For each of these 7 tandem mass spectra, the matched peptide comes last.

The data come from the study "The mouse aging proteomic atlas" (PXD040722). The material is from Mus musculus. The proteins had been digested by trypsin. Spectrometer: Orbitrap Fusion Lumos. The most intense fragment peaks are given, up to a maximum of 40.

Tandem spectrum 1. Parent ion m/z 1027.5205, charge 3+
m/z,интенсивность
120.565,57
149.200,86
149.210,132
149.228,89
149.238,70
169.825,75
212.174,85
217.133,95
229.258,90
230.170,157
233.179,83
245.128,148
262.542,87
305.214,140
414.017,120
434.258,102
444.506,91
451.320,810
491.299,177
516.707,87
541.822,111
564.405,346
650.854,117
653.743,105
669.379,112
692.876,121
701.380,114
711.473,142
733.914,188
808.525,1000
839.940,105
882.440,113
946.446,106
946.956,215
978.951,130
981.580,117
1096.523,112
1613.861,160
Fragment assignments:
internal PF-CO 217.133
internal PF 245.128
cleaved tag 305.214
b1 434.258
y1 451.320
b3^2 491.299
b4^2 541.822
y2 564.405
b6^2 650.854
b7-NH3^2 692.876
b7^2 701.380
y3 711.473
y4 808.525
b3 981.580
b9-CH4SO 1613.861
Best match: [+304.2071]-EK[+304.2071]DTM[+15.9949]ATFEC[+45.9877]ETSEPFIK[+304.2071]
Confidence: 90%
Species: Mus musculus
Neutral mass: 3079.540 Da

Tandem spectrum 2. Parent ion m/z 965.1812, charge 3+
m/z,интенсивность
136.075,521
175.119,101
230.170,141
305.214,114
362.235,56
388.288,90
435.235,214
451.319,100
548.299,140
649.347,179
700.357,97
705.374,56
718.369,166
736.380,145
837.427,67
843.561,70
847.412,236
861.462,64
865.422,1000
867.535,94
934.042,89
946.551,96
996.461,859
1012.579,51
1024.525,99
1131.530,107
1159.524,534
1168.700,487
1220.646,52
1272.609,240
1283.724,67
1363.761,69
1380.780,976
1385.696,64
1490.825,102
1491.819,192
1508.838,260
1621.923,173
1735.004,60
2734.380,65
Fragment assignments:
immonium Y 136.075
y1 175.119
cleaved tag 305.214
b1 362.235
y3 435.235
b3 548.299
b4 649.347
b5-H2O 718.369
b5 736.380
a6 837.427
b6-H2O 847.412
b6 865.422
y4 867.535
internal PDTSIK[TMTpro] 946.551
b7 996.461
a8 1131.530
b8 1159.524
y7 1168.700
b9 1272.609
y8 1283.724
y9-NH3 1363.761
y9 1380.780
b10 1385.696
y10-H2O 1490.825
y10-NH3 1491.819
y10 1508.838
y11 1621.923
y12 1735.004
Best match: [TMTpro]-GGETSEMYLIQPDTSIK[TMTpro]PYR
Confidence: 99%
Modified residues: a TMTpro tag on the N-terminus and a TMTpro tag on K17
Molecular formula: C116[13C]14H207N27[15N]4O40S
Intensity explained: 88%
Species: Mus musculus
Neutral mass: 2892.522 Da
Order not shown by the fragments: G2-E3, T14-I16, P18-Y19

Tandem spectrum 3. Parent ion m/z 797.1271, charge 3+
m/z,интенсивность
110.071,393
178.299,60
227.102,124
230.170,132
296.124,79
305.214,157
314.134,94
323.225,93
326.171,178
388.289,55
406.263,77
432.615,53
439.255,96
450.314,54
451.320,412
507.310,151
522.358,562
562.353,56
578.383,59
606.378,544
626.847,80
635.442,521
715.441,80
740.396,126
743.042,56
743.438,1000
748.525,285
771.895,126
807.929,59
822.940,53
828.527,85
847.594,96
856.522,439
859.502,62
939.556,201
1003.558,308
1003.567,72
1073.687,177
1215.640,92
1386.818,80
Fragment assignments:
immonium H 110.071
internal PE 227.102
internal PDT-H2O 296.124
cleaved tag 305.214
internal PDT 314.134
internal PEV 326.171
b1 406.263
internal PEVI 439.255
y1 451.320
b2 507.310
y2 522.358
a3 578.383
b3 606.378
y3 635.442
a4 715.441
b4 743.438
y4 748.525
b11^2 771.895
a5 828.527
y5 847.594
b5 856.522
b6-CH4SO 939.556
b6 1003.558
y7 1073.687
b8 1215.640
y10 1386.818
Best match: [TMTpro]-TTVHIM[Oxidation]PDTPEVILAK[TMTpro]
Confidence: 99%
Modified residues: a TMTpro tag on the N-terminus, oxidation on M6 and a TMTpro tag on K16
Molecular formula: C95[13C]14H183N21[15N]4O31S
Intensity explained: 86%
Species: Mus musculus
Neutral mass: 2388.359 Da
Order not shown by the fragments: P7-D8, P10-E11

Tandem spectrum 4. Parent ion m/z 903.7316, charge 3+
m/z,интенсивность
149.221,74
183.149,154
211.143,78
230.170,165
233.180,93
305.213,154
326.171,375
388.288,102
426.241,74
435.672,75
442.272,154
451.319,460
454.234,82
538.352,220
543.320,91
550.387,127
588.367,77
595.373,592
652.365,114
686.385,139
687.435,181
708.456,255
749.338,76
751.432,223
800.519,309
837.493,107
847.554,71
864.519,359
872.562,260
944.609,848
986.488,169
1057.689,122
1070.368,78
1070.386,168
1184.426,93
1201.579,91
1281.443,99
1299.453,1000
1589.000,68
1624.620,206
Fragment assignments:
internal PI-CO 183.149
internal PI 211.143
cleaved tag 305.213
internal DPI 326.171
b1 442.272
y1 451.319
y2 538.352
b2 543.320
y3 595.373
y4 708.456
b4 749.338
y5 837.493
y6 986.488
b7 1070.386
b8 1184.426
b9-H2O 1281.443
b9 1299.453
b12 1624.620
Best match: [+304.2071]-HTGC[+45.9877]C[+45.9877]GDNDPIDVC[+45.9877]EIGSK[+304.2071]
Confidence: 90%
Species: Mus musculus
Neutral mass: 2708.173 Da

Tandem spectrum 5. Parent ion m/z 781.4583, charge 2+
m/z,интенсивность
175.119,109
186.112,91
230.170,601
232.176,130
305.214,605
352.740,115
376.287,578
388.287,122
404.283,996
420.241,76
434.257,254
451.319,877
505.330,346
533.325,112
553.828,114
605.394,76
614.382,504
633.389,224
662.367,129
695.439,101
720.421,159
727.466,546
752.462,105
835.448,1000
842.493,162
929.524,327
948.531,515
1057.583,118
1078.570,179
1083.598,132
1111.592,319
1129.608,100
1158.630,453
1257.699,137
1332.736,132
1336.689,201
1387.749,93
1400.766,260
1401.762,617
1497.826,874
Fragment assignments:
cleaved tag 305.214
a1 376.287
b1 404.283
y1 451.319
b2 505.330
a3 605.394
y2 614.382
b3 633.389
b4 720.421
y3 727.466
b5 835.448
y4 842.493
y5 929.524
b6 948.531
y6 1057.583
a7 1083.598
b7 1111.592
y7 1158.630
Best match: [TMTpro]-VTQSDLYK[TMTpro]
Confidence: 99%
Modified residues: a TMTpro tag on the N-terminus and a TMTpro tag on K8
Molecular formula: C58[13C]14H118N12[15N]4O21
Intensity explained: 63%
Species: Mus musculus
Neutral mass: 1560.902 Da
Order not shown by the fragments: none

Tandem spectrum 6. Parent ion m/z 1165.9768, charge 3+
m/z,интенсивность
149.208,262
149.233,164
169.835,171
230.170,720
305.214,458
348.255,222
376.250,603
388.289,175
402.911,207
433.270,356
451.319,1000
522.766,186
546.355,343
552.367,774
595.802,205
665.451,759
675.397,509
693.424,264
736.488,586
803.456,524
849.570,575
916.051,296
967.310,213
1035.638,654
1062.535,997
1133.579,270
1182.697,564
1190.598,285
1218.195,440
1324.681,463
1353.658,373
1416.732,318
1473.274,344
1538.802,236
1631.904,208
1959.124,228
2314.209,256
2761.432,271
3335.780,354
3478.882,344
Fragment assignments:
cleaved tag 305.214
a1 348.255
b1 376.250
b2 433.270
y1 451.319
b3 546.355
y2 552.367
y3 665.451
b4 675.397
y4 736.488
b5 803.456
y5 849.570
y7 1035.638
b8 1062.535
b9 1133.579
y8 1182.697
b10 1190.598
b11 1353.658
y12 1959.124
b17 2314.209
Best match: [TMTpro]-AGLEQGSDAGYLAESQK[TMTpro]FGELALTK[TMTpro]
Confidence: 99%
Modified residues: a TMTpro tag on the N-terminus, a TMTpro tag on K17 and a TMTpro tag on K25
Molecular formula: C137[13C]21H254N32[15N]6O49
Intensity explained: 64%
Species: Mus musculus
Neutral mass: 3494.909 Da
Order not shown by the fragments: G6-D8, L12-A13, E14-K17, G19-E20

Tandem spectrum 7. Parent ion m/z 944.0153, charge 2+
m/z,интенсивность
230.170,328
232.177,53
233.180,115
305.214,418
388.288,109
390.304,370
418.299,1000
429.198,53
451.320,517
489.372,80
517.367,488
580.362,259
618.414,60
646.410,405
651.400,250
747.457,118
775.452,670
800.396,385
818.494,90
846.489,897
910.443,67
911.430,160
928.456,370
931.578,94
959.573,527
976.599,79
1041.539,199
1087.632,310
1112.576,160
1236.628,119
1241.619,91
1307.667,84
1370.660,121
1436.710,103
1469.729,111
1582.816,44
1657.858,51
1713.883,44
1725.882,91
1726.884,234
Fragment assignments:
cleaved tag 305.214
a1 390.304
b1 418.299
internal VEEA 429.198
y1 451.320
a2 489.372
b2 517.367
y2 580.362
a3 618.414
b3 646.410
y3 651.400
a4 747.457
b4 775.452
y4 800.396
a5 818.494
b5 846.489
y5-H2O 910.443
y5-NH3 911.430
y5 928.456
a6 931.578
b6 959.573
y6 1041.539
b7 1087.632
y7 1112.576
b8 1236.628
y8 1241.619
b9 1307.667
y9 1370.660
b10 1436.710
y10 1469.729
Best match: [+304.2071]-LVEEAIQC[+45.9877]AEK[+304.2071]
Confidence: 90%
Species: Mus musculus
Neutral mass: 1886.016 Da